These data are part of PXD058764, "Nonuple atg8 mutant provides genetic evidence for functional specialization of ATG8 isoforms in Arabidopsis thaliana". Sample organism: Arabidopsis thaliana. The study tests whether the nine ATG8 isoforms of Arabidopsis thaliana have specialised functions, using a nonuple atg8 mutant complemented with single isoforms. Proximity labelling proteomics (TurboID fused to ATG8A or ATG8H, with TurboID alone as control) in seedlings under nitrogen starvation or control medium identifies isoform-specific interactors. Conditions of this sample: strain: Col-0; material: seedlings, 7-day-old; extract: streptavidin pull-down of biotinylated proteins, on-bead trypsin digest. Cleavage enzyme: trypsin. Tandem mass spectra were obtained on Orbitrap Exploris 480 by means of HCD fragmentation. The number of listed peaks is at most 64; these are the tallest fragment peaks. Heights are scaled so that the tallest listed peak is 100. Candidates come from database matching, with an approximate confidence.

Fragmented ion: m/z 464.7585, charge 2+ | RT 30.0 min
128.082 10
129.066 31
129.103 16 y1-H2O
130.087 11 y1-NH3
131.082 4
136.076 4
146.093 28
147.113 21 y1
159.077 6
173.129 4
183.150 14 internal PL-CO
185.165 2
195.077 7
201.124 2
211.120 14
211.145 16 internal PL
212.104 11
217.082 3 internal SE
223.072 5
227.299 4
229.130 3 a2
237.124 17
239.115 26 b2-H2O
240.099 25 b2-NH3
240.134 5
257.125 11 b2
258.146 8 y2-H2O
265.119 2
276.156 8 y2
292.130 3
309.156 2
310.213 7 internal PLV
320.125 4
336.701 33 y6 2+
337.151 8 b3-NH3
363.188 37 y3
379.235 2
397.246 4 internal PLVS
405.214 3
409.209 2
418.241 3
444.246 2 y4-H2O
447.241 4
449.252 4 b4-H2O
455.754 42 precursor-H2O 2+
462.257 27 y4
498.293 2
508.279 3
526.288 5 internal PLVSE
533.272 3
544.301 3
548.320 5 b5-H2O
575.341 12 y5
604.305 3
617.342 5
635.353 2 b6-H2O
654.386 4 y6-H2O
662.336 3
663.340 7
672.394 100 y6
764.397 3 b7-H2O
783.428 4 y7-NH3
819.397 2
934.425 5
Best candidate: QQPLVSEK [99%]
Modifications: none
Precursor mass error: -0.1 ppm
Intensity explained: 68%
Bond coverage: 6 of 7
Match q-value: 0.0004